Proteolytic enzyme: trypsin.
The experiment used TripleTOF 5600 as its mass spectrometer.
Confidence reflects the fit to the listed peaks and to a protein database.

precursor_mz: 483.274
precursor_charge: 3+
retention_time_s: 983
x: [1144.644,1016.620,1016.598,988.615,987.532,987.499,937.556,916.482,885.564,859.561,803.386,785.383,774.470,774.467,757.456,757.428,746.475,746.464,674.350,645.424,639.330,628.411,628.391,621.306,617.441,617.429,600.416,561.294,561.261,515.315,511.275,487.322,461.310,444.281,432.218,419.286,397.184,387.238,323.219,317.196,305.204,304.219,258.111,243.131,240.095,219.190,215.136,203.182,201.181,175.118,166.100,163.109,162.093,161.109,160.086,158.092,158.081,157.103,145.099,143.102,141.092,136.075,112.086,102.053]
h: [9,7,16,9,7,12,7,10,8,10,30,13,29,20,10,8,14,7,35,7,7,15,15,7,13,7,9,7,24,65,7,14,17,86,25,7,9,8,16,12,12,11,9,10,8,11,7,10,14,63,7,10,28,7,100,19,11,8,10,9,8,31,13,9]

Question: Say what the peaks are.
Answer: 175.118 [y(1)], 432.218 [y(3)], 561.261 [y(4)], 674.350 [y(5)], 803.386 [y(6)], 916.482 [y(7)], 987.499 [y(8)], 461.310 [b(1)], 645.424 [b(3)], 323.219 [b(3)(2+)], 774.470 [b(4)], 444.281 [b(5)(2+)], 1016.598 [b(6)], 1144.644 [b(7)], 158.092 [y(1)-NH3], 785.383 [y(6)-H2O], 515.315 [b(2)-NH3], 628.411 [b(3)-NH3], 757.456 [b(4)-NH3], 617.441 [a(3)], 746.475 [a(4)], 215.136 [internal LE-CO], 243.131 [internal LE], 102.053 [imm(E)], 112.086 [imm(R-NH3)]

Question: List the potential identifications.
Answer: (itraq8)-RALELEQER
Assignment confidence: high, 99%
Next best: none found

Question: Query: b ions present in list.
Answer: b1, b3, b4, b5, b6 and b7.

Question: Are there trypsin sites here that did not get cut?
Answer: Uncut after R1; total 1.

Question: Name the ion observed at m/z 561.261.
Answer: m/z 561.261 is labelled y(4), which refers to the last 4 residues (EQER), charge 1+.

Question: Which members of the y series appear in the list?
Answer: y1, y3, y4, y5, y6, y7 and y8.